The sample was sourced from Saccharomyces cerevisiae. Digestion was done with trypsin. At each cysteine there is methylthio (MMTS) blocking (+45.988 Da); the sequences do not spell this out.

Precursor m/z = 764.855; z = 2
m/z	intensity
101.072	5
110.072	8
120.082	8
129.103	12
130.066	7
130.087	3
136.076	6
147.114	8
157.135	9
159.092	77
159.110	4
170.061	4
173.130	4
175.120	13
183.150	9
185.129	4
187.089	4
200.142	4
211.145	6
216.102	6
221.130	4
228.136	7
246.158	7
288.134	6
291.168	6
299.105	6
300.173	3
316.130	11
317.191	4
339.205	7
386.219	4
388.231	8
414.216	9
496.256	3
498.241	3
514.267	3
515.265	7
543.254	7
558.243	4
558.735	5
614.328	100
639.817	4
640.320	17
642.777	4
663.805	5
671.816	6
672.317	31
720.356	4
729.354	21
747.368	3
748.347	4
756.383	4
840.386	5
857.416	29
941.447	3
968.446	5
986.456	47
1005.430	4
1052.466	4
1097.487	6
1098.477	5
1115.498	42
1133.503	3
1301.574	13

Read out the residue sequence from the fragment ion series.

The 2+ precursor ion, m/z 764.855, has neutral mass 1527.695 Da.

The y-ion series, read from the C-terminus, with a start of 19.018 (water plus a proton):
y1 175.120: +156.102 = R
y2 246.158: +71.038 = A
y3 317.191: +71.033 = A
y4 388.231: +71.040 = A
y6 614.328: +226.097 = possibly E + P
y7 729.354: +115.026 = D
y8 857.416: +128.062 = Q
y9 986.456: +129.040 = E
y10 1115.498: +129.042 = E
y11 1301.574: +186.076 = W
Interval from the last y ion to the full peptide (MH+): 227.13 = possibly A + R, or L/I + N, or Q + V

Reading from the N-terminal end, the b series starts at a proton (1.007):
b(n) 228.136: +227.129 = possibly A + R, or L/I + N, or Q + V
b(n) 414.216: +186.080 = W
b(n) 543.254: +129.038 = E

Reading, N- to C-terminus: [gap 227.129]WEEQD[gap 226.097]AAAR (unresolved stretches are given as masses).

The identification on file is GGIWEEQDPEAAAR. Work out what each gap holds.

227.129 Da is GGI, whose residues add up to 227.127.
226.097 Da is PE, whose residues add up to 226.095.
The peptide's calculated mass is 1527.695 Da.

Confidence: 99%
Peaks accounted for: 175.120: y1, 246.158: y2, 317.191: y3, 388.231: y4, 614.328: y6, 729.354: y7, 857.416: y8, 986.456: y9, 1115.498: y10, 558.243: y10++, 1301.574: y11, 228.136: b3, 414.216: b4, 543.254: b5, 840.386: y8-NH3, 968.446: y9-H2O, 1097.487: y10-H2O, 1098.477: y10-NH3, 642.777: y11-NH3++, 200.142: a3, 386.219: a4, 515.265: a5, 288.134: int(WE-CO), 300.173: int(IW), 316.130: int(WE), 101.072: Imm-Q, 159.092: Imm-W